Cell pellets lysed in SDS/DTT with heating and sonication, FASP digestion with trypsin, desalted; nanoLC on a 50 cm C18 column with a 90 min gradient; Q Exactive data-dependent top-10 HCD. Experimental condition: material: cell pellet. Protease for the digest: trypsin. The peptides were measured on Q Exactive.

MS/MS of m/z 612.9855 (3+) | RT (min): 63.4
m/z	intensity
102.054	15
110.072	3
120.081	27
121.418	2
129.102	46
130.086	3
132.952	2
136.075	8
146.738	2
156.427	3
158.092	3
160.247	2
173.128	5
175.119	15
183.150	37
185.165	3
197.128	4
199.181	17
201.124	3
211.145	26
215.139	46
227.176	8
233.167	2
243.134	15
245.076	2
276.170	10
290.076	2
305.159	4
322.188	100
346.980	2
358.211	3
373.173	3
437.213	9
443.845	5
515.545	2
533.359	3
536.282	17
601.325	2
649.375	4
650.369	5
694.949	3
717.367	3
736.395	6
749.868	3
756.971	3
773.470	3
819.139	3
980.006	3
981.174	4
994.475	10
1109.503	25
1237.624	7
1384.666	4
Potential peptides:
1) LEPLFKDEESLVDFR 99%
Modifications: none; Calculated monoisotopic mass: 1835.9305 Da; Mass error: +2.3 ppm; Explained intensity: 73%; Cleavages seen: 11 of 14; Observed mass: 1835.935 Da
What each peak is: 102.054 is imm(E), 120.081 is imm(F), 158.092 is y1-NH3, 173.128 is SL-CO internal, 175.119 is y1, 183.150 is PL-CO internal, 201.124 is SL internal, 211.145 is PL internal, 215.139 is a2, 243.134 is b2, 245.076 is DE internal, 276.170 is FK internal, 305.159 is y2-NH3, 322.188 is y2, 358.211 is PLF internal, 373.173 is KDE internal, 437.213 is y3, 536.282 is y4, 649.375 is y5, 736.395 is y6, 749.868 is b13-NH3 2+, 994.475 is y8, 1109.503 is y9, 1237.624 is y10, 1384.666 is y11